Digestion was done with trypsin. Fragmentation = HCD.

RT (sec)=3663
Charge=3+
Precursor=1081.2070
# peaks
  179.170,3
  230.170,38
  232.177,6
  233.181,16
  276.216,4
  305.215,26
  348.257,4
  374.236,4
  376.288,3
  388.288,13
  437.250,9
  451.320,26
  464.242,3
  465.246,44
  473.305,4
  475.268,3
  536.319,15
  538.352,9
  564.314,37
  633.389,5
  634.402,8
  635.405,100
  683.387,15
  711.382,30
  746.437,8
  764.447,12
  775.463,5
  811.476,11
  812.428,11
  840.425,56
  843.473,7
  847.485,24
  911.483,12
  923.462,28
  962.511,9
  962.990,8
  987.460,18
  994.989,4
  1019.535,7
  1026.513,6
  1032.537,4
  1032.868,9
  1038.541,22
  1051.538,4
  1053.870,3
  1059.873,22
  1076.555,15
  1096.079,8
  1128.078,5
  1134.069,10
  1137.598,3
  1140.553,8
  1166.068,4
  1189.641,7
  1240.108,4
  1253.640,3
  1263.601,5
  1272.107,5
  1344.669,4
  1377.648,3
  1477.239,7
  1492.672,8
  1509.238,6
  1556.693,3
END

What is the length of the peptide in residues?
Its length is 19 residues.

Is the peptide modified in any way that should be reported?
Yes, it carries a TMTpro tag on the N-terminus, carbamidomethylation on C1, oxidation on M5, a TMTpro tag on K11, oxidation on M15 and a TMTpro tag on K19.

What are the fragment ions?
451.32 (y1) | 538.35 (y2) | 635.41 (y3) | 764.45 (y4) | 911.48 (y5) | 1026.51 (y6) | 1140.55 (y7) | 1253.64 (y8) | 843.47 (y9^2) | 1128.08 (y14^2) | 465.25 (b1) | 564.31 (b2) | 711.38 (b3) | 840.43 (b4) | 987.46 (b5) | 994.99 (b11^2) | 1051.54 (b12^2) | 1166.07 (b14^2) | 746.44 (y4-H2O) | 847.49 (y5-CH4SO) | 962.51 (y6-CH4SO) | 1076.56 (y7-CH4SO) | 1189.64 (y8-CH4SO) | 811.48 (y9-CH4SO^2) | 1096.08 (y14-CH4SO^2) | 923.46 (b5-CH4SO) | 1263.60 (b8-CH4SO) | 1377.65 (b9-CH4SO) | 1492.67 (b10-CH4SO) | 437.25 (a1) | 536.32 (a2) | 683.39 (a3) | 812.43 (a4) | 1059.87 (precursor-CH4SO^3) | 775.46 (internal NDK(tmtpro)L) | 305.22 (cleaved tag)

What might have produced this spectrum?
(tmtpro)-C(cam)VFEM(ox)PNENDK(tmtpro)LNDM(ox)EPSK(tmtpro), very strong

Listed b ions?
b1, b2, b3, b4, b5, b11, b12 and b14.

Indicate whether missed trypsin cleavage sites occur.
1, located after K11.

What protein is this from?
Vesicle-associated membrane protein-associated protein A (VAPA, Q9P0L0, Homo sapiens), residues 128 to 146.